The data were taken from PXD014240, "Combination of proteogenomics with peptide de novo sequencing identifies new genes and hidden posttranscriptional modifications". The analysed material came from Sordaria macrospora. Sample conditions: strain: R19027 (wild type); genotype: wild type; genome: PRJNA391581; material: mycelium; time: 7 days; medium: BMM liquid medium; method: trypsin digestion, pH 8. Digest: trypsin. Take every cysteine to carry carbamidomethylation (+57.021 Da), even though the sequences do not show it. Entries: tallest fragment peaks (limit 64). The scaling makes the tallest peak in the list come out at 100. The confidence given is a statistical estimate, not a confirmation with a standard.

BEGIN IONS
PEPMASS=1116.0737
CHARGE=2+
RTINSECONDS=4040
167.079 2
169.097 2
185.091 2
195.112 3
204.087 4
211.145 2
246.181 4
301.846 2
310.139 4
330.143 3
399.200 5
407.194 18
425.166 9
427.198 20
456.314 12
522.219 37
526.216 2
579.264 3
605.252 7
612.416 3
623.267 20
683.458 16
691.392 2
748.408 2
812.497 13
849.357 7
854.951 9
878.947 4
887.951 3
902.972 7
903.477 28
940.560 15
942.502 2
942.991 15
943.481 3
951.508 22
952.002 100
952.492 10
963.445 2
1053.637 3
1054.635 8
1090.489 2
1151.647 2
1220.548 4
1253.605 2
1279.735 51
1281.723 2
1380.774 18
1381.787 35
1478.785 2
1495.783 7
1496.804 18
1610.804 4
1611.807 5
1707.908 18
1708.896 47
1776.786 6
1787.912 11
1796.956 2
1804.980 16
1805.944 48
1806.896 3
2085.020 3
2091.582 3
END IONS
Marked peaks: 246.181 is y2, 456.314 is y4, 612.416 is y5, 683.458 is y6, 812.497 is y7, 940.560 is y8, 1053.637 is y9, 1279.735 is y11, 1380.774 is y12, 1495.783 is y13, 748.408 is y13++, 1707.908 is y15, 902.972 is y16++, 951.508 is y17++, 330.143 is b3, 427.198 is b4, 2085.020 is b19, 1478.785 is y13-NH3, 1787.912 is y16-NH3, 942.502 is y17-H2O++, 942.991 is y17-NH3++, 399.200 is a4, 310.139 is int(PPD), 407.194 is int(PPPD), 425.166 is int(PPDD), 522.219 is int(PPPDD), 526.216 is int(PPDDT), 623.267 is int(PPPDDT)
Proposed peptide: [Gln->pyro-Glu]-QFAPPPDDTPELQEARPIVK
Confidence: 99%
Not ruled out: n/a
Modifications: cyclisation to pyroglutamate on the N-terminus | Intensity explained: 46% | Cleavages seen: 14 of 19 | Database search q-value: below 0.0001 | Protein: Vacuolar protein sorting-associated protein 17 (SMACR_07366, A0A8S8ZS11) | Position in protein: 317-336 | Neutral mass: 2230.133 Da | Order taken from the database: Q1-A3, P6-D7, P10-E11, P17-I18